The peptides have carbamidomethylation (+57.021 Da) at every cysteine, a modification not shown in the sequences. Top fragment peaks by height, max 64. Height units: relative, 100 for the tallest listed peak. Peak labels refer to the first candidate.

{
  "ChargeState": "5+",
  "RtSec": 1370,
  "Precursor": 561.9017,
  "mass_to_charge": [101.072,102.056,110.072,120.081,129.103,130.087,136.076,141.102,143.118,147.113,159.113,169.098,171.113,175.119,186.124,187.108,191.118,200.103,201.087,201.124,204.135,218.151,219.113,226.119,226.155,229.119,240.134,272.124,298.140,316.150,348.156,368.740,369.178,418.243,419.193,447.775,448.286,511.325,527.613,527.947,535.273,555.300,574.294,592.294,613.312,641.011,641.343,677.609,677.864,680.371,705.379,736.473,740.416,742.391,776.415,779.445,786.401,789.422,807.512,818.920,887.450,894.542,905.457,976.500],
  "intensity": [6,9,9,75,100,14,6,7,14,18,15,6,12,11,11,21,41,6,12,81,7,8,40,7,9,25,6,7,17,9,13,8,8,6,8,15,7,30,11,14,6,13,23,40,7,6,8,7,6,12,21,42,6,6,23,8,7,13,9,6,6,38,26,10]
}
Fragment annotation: y1-H2O 129.10, imm(F) 120.08, y7 574.29, b2 187.11, y1 147.11, a2 159.11, y1-NH3 130.09, y9 789.42, y2-H2O 186.12, imm(E) 102.06, y19+++ isotope 641.34, y2 204.14, b3-H2O 226.12, b2-H2O 169.10, imm(Q) 101.07, y16++ 818.92, y19+++ 641.01
Match: VSGLGEKVDVGKDQEFTVKSKGAGGQGK
Conf.: 0.90
Alternatives: none in contention
Theoretical neutral mass: 2804.4668 Da
Precursor mass error: +1.9 ppm
Explained intensity: 32%
Species: Homo sapiens
Observed mass: 2804.472 Da
Likely also present: DISAPKPGPLK [z=2] - b2 229.12, b3 316.15, y5 511.33, y7 736.47, y8 807.51, y9 894.54

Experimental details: Source organism: Homo sapiens. Recorded for this sample: material: peripheral blood mononuclear cells; treatment: inflammatory stimulation plus dexamethasone; extract: nuclear proteins; method: Q Exactive LC-MS/MS. Peptides were generated by digestion with trypsin. The data were collected using HCD fragmentation.